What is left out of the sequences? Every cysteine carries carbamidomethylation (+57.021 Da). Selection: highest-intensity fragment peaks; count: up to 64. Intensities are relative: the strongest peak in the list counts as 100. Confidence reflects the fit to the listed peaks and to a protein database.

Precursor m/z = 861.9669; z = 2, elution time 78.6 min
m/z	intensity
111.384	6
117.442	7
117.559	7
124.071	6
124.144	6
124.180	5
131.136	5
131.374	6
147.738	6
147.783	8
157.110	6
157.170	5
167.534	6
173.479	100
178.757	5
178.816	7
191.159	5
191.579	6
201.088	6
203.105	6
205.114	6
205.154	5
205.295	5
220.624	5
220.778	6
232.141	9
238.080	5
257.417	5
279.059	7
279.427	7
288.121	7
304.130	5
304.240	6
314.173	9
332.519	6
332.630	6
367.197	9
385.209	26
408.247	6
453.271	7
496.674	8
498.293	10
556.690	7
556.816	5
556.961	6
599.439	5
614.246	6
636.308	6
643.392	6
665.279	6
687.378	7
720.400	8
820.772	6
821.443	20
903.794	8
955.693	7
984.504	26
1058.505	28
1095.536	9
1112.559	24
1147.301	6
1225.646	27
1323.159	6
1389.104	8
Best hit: EALALLQYTGGTTGISK
Probability correct: 99%
PTMs: none; Calculated mass: 1721.9200 Da; Error: -0.4 ppm; Matched intensity: 28%; Backbone bonds with an ion: 8 of 16; Measured neutral mass: 1721.919 Da; Stretches of unproven order: E1-A2, G10-K17
Assignments:
y12	1225.65
y10	984.50
b4	385.21
y11	1112.56
y9	821.44
b5	498.29
y11-NH3	1095.54
b3	314.17
b4-H2O	367.20
y8	720.40
b2	201.09

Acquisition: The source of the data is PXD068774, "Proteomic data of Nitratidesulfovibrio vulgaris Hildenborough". The sample originates from Nitratidesulfovibrio vulgaris str. Hildenborough. The sample: strain: Hildenborough DSM 644; material: whole cell pellet; treatment: no sulfamethoxazole; dose: 0 µM; medium: hydrogen, acetate, sulfate; time: day 31, late stationary phase; extract: tryptic digest of crude extract. Digestion of the proteins employed trypsin. Instrument used: Orbitrap Fusion. Fragmentation used: HCD.